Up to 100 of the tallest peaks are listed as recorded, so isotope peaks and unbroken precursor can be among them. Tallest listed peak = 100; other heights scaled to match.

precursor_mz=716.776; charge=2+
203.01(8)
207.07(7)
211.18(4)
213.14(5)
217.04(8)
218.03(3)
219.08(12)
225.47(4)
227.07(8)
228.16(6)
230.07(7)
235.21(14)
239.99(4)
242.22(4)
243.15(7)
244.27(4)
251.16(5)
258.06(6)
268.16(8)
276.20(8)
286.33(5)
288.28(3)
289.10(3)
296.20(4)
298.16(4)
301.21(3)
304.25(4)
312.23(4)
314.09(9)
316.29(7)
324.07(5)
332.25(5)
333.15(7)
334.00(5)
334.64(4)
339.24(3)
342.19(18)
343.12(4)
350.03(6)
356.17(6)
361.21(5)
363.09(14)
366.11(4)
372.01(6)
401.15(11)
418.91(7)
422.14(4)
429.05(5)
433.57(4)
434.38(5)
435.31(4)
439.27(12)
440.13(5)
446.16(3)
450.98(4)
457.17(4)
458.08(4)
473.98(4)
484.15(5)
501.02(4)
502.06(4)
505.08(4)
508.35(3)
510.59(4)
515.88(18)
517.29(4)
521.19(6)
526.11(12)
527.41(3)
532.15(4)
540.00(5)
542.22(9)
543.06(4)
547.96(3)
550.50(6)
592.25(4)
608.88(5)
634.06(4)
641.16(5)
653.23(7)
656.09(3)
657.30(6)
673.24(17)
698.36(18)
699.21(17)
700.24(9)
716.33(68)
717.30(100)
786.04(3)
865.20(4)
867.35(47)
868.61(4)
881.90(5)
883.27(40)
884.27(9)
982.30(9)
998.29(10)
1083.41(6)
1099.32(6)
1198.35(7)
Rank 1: M[Oxidation]SDTDPEDYSEK
Confidence in the match: 99%
Formula: C57H85N13O28S | Calculated mass: 1431.5348 Da | Intensity explained: 20% | Backbone bonds with an ion: 8 of 11 | Protein match: Uncharacterized lipoprotein YcdA (ycdA, O34538) | Position in protein: 99-110 | Organism: Bacillus subtilis | Neutral mass: 1431.537 Da
Marked peaks: a2 207.07; b2-H2O 217.04; b2 235.21; y2-H2O 258.06; y2 276.20; b3 350.03; y3 363.09; y7²⁺ 434.38; b4 450.98; y4-H2O 508.35; y4 526.11; y9²⁺ 542.22; b5-H2O 547.96; y5 641.16; y7 867.35; y8 982.30; y9 1083.41; y10 1198.35

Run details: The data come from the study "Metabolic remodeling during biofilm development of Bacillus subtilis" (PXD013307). organism=Bacillus subtilis subsp. subtilis NCIB 3610 = ATCC 6051 = DSM 10. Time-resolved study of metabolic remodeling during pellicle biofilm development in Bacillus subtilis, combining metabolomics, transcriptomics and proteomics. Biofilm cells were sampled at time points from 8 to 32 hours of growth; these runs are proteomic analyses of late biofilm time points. Conditions of this sample: strain: NCIB 3610; material: pellicle biofilm cells; time: 32 h. Proteolytic enzyme: trypsin. The data were collected using HCD fragmentation. Low-resolution MS/MS; allow 0.5 m/z on fragment masses.